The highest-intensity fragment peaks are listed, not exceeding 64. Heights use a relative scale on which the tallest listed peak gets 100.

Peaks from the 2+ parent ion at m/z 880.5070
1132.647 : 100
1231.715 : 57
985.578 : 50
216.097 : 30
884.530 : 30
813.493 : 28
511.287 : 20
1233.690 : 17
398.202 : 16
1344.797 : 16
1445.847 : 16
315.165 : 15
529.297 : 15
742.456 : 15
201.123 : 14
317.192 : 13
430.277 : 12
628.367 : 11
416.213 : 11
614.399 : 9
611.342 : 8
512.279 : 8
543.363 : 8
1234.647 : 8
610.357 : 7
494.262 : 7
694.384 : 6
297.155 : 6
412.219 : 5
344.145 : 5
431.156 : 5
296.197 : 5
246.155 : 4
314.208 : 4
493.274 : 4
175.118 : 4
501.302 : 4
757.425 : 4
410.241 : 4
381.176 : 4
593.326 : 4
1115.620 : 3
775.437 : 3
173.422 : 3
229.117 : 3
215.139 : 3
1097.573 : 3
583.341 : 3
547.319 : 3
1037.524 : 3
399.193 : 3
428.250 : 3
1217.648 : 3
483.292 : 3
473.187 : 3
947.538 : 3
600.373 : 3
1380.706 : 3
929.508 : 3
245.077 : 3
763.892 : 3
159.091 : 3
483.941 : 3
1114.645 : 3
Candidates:
  TNVTLVFTAAQALLAAR (prob. 99%)
Elemental formula: C79H134N22O23 | Mass error: +0.1 ppm | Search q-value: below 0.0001 | Order not shown by the fragments: T1-N2
Peak labels: 175.118 y1; 246.155 y2; 317.192 y3; 430.277 y4; 543.363 y5; 614.399 y6; 742.456 y7; 813.493 y8; 884.530 y9; 985.578 y10; 1132.647 y11; 1231.715 y12; 1344.797 y13; 1445.847 y14; 216.097 b2; 315.165 b3; 416.213 b4; 529.297 b5; 628.367 b6; 775.437 b7; 1217.648 b12; 1114.645 y11-H2O; 1115.620 y11-NH3; 297.155 b3-H2O; 398.202 b4-H2O; 511.287 b5-H2O; 610.357 b6-H2O; 611.342 b6-NH3; 757.425 b7-H2O; 929.508 b9-H2O; 501.302 a5; 600.373 a6; 201.123 int. VT; 215.139 int. TL; 296.197 int. VTL-H2O; 314.208 int. VTL; 428.250 int. NVTL

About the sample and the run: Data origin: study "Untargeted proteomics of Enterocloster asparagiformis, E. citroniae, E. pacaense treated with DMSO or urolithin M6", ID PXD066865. Sample details: material: cell lysate; treatment: vehicle (DMSO); time: 4 h. The digestion used trypsin. Spectrometer: Orbitrap Fusion.